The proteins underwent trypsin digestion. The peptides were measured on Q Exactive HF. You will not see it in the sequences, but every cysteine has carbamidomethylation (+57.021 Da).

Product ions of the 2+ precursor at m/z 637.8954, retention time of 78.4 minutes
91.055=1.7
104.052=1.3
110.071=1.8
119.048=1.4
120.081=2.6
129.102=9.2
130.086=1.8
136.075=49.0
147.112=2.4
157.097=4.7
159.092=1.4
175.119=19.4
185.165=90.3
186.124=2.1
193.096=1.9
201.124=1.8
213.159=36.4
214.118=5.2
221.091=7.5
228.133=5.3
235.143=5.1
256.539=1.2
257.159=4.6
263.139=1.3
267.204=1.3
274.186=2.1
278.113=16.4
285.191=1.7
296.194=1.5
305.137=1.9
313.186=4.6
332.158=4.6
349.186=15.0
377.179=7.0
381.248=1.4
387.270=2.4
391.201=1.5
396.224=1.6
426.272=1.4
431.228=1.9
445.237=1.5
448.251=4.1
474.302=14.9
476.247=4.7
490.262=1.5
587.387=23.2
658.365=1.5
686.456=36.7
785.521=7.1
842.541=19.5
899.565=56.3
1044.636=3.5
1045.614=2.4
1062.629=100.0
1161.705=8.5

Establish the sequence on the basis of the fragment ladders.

Precursor m/z = 637.8954, charge = 2+, neutral mass = 1273.776 Da.

We read the y series from the C-terminus, starting from water plus a proton (19.018):
y1 175.119: +156.101 = R
y2 274.186: +99.067 = V
y3 387.270: +113.084 = L/I
y4 474.302: +87.032 = S
y5 587.387: +113.085 = L/I
y6 686.456: +99.069 = V
y7 785.521: +99.065 = V
y8 842.541: +57.020 = G
y9 899.565: +57.024 = G
y10 1062.629: +163.064 = Y
y11 1161.705: +99.076 = V
Last y -> MH+ (whole peptide): 113.08 = L/I

b-ion series, N-terminus onward, starting at 1.007 (a proton):
b2 213.159: +212.152 = a gap that could be L/I + V
b ion 490.262: +277.103 = a gap that could be N + Y

The matched peptide is IVYGGVVISLVR, calculated mass 1273.776 Da. These steps cannot tell L from I.

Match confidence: almost certain
Ions assigned: {"129.102": "internal GV-CO", "136.075": "immonium Y", "157.097": "internal GV", "175.119": "y(1)", "185.165": "a(2)", "193.096": "internal YG-CO", "201.124": "internal IS", "213.159": "b(2)", "214.118": "internal GGV", "221.091": "internal YG", "235.143": "internal VY-CO", "257.159": "y(2)-NH3", "263.139": "internal VY", "274.186": "y(2)", "278.113": "internal YGG", "313.186": "internal GGVV", "377.179": "internal VYGG", "387.270": "y(3)", "474.302": "y(4)", "490.262": "b(5)", "587.387": "y(5)", "686.456": "y(6)", "785.521": "y(7)", "842.541": "y(8)", "899.565": "y(9)", "1062.629": "y(10)", "1161.705": "y(11)"}